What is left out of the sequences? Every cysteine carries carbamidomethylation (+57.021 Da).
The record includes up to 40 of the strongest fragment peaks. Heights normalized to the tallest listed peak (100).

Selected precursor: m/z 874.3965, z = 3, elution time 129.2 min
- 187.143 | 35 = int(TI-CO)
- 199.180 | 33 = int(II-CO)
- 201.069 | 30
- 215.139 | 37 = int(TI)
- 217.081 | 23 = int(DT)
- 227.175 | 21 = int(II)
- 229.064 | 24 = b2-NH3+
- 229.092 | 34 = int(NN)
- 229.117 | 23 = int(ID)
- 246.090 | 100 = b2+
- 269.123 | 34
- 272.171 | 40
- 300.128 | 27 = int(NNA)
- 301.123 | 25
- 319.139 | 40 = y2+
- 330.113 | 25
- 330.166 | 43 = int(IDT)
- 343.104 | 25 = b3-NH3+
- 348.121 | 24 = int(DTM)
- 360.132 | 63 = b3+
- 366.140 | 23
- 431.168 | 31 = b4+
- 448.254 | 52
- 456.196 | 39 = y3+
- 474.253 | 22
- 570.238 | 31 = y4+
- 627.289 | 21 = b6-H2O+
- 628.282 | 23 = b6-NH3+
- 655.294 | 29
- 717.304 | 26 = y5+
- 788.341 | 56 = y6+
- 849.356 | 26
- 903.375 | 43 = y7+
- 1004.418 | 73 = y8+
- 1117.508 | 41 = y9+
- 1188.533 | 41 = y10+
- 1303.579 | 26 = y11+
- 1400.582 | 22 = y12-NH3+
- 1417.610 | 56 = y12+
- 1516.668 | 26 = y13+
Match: MNNATIIDTMVNDALTDAFNHYH
Conf.: confident
Modifications: none; Chemical formula: C112H169N31O38S2; Calculated mass: 2620.1686 Da; Precursor error: -0.4 ppm; Matched intensity: 78%; Cleavages seen: 15 of 22; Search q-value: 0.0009; Neutral mass: 2620.168 Da; Termini: one end was not made by the enzyme; Order taken from the database: M1-N2, T5-M10, Y22-H23

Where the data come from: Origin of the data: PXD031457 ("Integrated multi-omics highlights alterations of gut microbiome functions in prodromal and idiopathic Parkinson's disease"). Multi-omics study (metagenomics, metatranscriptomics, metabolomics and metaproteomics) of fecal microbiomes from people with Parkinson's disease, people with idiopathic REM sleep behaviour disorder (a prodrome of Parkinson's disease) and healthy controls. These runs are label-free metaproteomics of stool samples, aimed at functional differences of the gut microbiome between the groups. Recorded for this sample: organism: human gut metagenome; material: feces. Proteolysis: trypsin. Instrument: Q Exactive HF.